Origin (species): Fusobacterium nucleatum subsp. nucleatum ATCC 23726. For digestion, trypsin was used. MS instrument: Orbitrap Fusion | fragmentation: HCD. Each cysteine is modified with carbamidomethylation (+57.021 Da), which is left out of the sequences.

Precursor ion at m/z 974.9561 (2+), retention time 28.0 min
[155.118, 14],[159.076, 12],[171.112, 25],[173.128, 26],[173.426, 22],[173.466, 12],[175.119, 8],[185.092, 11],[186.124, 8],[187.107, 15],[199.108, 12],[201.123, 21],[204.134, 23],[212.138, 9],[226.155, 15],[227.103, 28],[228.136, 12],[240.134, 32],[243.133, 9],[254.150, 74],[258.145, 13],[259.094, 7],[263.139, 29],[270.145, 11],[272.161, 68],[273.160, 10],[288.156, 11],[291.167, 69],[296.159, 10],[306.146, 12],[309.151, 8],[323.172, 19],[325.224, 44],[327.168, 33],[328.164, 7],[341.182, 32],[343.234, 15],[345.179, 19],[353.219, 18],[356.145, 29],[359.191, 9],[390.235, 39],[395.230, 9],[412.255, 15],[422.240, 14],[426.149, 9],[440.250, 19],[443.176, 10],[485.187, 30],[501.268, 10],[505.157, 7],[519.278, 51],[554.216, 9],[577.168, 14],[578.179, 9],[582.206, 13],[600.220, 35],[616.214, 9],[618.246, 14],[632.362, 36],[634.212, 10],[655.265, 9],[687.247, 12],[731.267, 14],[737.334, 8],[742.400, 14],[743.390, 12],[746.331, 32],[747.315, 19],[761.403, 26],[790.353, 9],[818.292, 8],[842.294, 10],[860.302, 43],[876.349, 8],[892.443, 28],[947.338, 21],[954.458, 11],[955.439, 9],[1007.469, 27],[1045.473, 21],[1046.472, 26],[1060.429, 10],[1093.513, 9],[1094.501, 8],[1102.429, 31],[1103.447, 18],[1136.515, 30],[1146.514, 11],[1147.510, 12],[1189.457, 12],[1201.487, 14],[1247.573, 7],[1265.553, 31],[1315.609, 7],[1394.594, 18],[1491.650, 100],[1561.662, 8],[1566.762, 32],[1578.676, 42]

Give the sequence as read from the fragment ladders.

The uncharged mass of the precursor at m/z 974.9561 (2+) is 1947.898 Da.

Reading the y ions from the C-terminus, with water plus a proton (19.018) as the start:
y2 204.134: +185.116 = maybe G + K; order not shown
y3 291.167: +87.033 = S
y4 390.235: +99.068 = V
y5 519.278: +129.043 = E
y6 632.362: +113.084 = L/I
y7 761.403: +129.041 = E
y8 892.443: +131.040 = M
y9 1007.469: +115.026 = D
y10 1136.515: +129.046 = E
y11 1265.553: +129.038 = E
y12 1394.594: +129.041 = E
y13 1491.650: +97.056 = P
y14 1578.676: +87.026 = S
From the final y ion to the whole peptide (MH+): 370.23 = a stretch that the mass alone does not identify

b series, read from the N-terminus, starting from a proton (1.007):
b2 171.112: +170.105 = maybe A + V, or G + L/I; order not shown
b3 272.161: +101.049 = T

From b 272.161, y 1578.676 and the neutral mass: 99.08 = V

Together the steps give <170.105>TVSPEEEDMELEVS<185.116>, with each open stretch written as its mass. L = Leu or Ile.

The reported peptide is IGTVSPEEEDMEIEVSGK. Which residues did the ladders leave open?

170.105 Da is IG, whose residues add up to 170.106.
185.116 Da is GK, whose residues add up to 185.116.
Calculated mass 1947.898 Da; observed 1947.898 Da.

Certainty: 99%
Labelled peaks:
m/z 159.076: internal-GT
m/z 171.112: b2
m/z 173.128: internal-TV-CO
m/z 185.092: internal-SP
m/z 186.124: y2-H2O
m/z 187.107: y2-NH3
m/z 199.108: internal-PE-CO
m/z 201.123: internal-TV
m/z 204.134: y2
m/z 227.103: internal-PE
m/z 240.134: internal-GTV-H2O
m/z 243.133: internal-EI
m/z 254.150: b3-H2O
m/z 258.145: internal-GTV
m/z 259.094: internal-EE
m/z 270.145: internal-TVS-H2O
m/z 272.161: b3
m/z 273.160: y3-H2O
m/z 288.156: internal-TVS
m/z 291.167: y3
m/z 345.179: internal-GTVS
m/z 353.219: b4-H2O
m/z 356.145: internal-PEE
m/z 390.235: y4
m/z 440.250: b5-H2O
m/z 443.176: internal-SPEE
m/z 485.187: internal-PEEE
m/z 501.268: y5-H2O
m/z 505.157: internal-EEDM
m/z 519.278: y5
m/z 632.362: y6
m/z 737.334: y13-H2O^2
m/z 743.390: y7-H2O
m/z 746.331: y13^2
m/z 761.403: y7
m/z 892.443: y8
m/z 1007.469: y9
m/z 1136.515: y10
m/z 1265.553: y11
m/z 1394.594: y12
m/z 1491.650: y13
m/z 1561.662: y14-NH3
m/z 1578.676: y14